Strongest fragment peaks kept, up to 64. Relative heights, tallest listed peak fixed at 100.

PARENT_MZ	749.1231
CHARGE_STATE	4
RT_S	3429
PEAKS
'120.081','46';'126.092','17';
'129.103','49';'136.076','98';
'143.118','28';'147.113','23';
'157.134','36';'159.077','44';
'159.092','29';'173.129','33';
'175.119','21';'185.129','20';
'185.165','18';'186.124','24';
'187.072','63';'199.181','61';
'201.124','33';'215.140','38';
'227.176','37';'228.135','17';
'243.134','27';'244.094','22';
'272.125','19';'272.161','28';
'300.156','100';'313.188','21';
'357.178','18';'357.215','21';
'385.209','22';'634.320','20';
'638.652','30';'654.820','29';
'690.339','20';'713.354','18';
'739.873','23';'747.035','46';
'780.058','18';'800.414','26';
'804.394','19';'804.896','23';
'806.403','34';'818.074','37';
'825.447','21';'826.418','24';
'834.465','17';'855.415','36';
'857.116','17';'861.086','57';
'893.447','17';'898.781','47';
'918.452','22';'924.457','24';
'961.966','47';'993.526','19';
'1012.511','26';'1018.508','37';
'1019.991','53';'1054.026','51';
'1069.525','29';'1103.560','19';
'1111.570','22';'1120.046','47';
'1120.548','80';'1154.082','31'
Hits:
1) DALLENVTVDENGKIDFADKSVTENTR: 90%
Chemical formula: C126H205N35O49; Monoisotopic mass: 2992.4625 Da; Mass error: +0.3 ppm; Intensity explained: 57%; Bonds covered: 11 of 26; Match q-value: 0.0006; Precursor neutral mass: 2992.463 Da; Order not fixed by the main ion series: D1-A2, D10-D16, F17-K20, S21-T26
Fragment annotation:
y1 175.119
y7 806.403
y11++ 634.320
y18++ 1019.991
y19++ 1069.525
y19+++ 713.354
y20++ 1120.046
y20+++ 747.035
y21+++ 780.058
y22+++ 818.074
y23+++ 861.086
y24+++ 898.781
b2 187.072
b3 300.156
b16-NH3++ 855.415
a2 159.077
a3 272.161
internal AL-CO 157.134
internal VT-CO 173.129
internal AL 185.129
internal GK 186.124
internal LL-CO 199.181
internal VT 201.124
internal LE-CO 215.140
internal LL 227.176
internal LE 243.134
internal EN 244.094
internal LEN 357.178
internal KID 357.215
Imm-F 120.081
y20++ isotope 1120.548

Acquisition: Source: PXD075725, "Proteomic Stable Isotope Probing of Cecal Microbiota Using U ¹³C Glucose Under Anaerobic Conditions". Recorded for this sample: organism: mouse cecal microbiota; treatment: 100% U-13C glucose labelling; medium: deoxygenated M9 medium with 0.3 g/L sodium thioglycolate; setting: anaerobic incubation. Digestion protease: trypsin. Fragmentation: HCD; instrument: Orbitrap Fusion Lumos.